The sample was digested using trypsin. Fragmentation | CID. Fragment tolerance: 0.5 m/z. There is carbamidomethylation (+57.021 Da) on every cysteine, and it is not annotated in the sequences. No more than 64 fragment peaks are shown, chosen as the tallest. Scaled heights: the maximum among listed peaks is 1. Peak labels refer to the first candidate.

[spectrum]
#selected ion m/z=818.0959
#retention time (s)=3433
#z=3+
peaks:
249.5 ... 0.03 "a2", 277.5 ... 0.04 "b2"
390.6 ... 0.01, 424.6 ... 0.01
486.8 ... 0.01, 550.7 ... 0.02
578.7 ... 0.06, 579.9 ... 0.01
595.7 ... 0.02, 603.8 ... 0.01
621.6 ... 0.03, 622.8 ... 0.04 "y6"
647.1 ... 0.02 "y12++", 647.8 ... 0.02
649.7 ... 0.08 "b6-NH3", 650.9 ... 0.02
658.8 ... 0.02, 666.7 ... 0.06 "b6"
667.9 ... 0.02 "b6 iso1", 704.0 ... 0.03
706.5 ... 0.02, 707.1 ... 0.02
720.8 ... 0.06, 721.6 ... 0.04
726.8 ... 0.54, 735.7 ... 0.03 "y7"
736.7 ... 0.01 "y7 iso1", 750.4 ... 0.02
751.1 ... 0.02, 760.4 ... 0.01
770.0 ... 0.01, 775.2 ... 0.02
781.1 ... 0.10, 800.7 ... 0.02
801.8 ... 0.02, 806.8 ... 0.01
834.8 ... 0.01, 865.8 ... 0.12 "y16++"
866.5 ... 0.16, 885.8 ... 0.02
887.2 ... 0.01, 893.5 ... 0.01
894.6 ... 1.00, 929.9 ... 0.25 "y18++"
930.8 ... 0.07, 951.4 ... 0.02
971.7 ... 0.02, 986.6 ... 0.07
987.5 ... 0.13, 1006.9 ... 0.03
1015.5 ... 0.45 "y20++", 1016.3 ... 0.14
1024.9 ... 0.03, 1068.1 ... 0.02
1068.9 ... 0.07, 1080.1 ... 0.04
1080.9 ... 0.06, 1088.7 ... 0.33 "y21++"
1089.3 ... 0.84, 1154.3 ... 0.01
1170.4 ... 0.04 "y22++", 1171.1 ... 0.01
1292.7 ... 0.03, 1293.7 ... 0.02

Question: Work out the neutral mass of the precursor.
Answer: Multiplying (m/z − 1.00728) by 3 gives a neutral mass of 2451.266 Da.

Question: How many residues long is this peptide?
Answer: Number of residues: 23.

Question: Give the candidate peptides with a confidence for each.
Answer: IYFGNAGPNLISSFHVIGGVFDK (secure, 99%)

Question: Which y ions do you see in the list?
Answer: y6, y7, y12, y16, y18, y20, y21 and y22.